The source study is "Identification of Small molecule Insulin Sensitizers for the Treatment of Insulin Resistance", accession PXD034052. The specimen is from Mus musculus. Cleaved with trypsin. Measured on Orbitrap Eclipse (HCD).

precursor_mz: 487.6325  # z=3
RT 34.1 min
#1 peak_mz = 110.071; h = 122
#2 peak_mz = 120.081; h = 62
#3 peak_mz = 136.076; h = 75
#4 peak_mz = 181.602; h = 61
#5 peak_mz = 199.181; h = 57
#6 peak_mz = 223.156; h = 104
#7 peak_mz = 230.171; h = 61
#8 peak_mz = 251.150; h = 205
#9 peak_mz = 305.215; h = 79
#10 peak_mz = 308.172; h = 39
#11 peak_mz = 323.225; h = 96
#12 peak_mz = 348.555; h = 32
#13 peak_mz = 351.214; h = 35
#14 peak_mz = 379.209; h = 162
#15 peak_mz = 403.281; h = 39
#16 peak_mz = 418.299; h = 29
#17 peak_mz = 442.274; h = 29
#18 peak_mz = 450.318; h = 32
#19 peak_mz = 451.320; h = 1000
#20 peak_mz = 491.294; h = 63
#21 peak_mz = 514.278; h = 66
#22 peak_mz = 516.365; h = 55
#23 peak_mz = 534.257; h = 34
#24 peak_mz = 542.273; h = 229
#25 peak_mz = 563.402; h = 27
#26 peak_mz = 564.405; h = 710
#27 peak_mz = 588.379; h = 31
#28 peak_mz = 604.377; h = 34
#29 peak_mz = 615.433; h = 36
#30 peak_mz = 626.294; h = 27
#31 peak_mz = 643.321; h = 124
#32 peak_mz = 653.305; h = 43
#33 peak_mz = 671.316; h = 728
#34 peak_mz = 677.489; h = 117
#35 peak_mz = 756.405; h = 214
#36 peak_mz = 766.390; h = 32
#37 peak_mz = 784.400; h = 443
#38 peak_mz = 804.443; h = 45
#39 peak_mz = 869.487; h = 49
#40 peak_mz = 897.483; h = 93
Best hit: HLGAYELLLK(tmtpro)
Estimated confidence: firm, 99%
Other contenders: n/a
Modifications: a TMTpro tag on K10 | Calculated mass: 1459.8723 Da | Backbone bonds with an ion: 8 of 9 | From protein: Inter-alpha-trypsin inhibitor heavy chain H4 (ITIH4, Q3T052) | Residues: 154-163 | Species: Bos taurus | Stretches of unproven order: H1-L2
Fragment assignments: y1 (451.320) | y2 (564.405) | y3 (677.489) | b2 (251.150) | b3 (308.172) | b4 (379.209) | b5 (542.273) | b6 (671.316) | b7 (784.400) | b8 (897.483) | b6-H2O (653.305) | b7-H2O (766.390) | a2 (223.156) | a4 (351.214) | a5 (514.278) | a6 (643.321) | a7 (756.405) | a8 (869.487) | H immonium (110.071) | Y immonium (136.076) | cleaved tag (305.215)